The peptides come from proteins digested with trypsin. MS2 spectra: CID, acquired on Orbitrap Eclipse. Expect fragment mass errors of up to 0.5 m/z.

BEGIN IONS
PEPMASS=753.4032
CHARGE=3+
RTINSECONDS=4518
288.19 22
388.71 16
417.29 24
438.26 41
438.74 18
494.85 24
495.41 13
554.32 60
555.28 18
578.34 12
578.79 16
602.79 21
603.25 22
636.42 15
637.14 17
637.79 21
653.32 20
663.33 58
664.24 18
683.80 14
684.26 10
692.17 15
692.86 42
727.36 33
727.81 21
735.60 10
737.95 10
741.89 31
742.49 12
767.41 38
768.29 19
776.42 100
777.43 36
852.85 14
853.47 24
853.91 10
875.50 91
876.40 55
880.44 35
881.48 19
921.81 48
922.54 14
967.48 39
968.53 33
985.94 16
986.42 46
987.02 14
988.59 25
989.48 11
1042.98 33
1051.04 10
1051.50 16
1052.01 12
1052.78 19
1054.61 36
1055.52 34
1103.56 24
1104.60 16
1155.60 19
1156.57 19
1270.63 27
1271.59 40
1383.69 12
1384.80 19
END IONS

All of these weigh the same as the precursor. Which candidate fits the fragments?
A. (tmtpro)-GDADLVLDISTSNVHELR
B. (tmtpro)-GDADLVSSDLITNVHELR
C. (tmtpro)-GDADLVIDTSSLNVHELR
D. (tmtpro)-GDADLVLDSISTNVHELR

C - (tmtpro)-GDADLVIDTSSLNVHELR. Matching the b and y ions to the spectrum gives 19 for A, 14 for B, 22 for C and 19 for D.

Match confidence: 99%
Assigned peaks: 776.42 b5, 875.50 b6, 554.32 y4, 663.33 b4, 876.40 b6 13C, 921.81 b15^2, 986.42 b16^2, 692.86 y12^2, 967.48 y8, 767.41 y6, 777.43 b5 13C, 1054.61 y9, 880.44 y7, 1042.98 b17^2, 741.89 y13^2, 1270.63 y11, 988.59 b7, 417.29 y3, 1103.56 b8, 288.19 y2, 602.79 b9^2, 653.32 y5, 881.48 y7 13C, 1155.60 y10, 768.29 y6 13C, 664.24 b4 13C, 555.28 y4 13C, 578.79 y10^2, 1104.60 b8 13C, 852.85 b14^2, 1383.69 y12, 989.48 b7 13C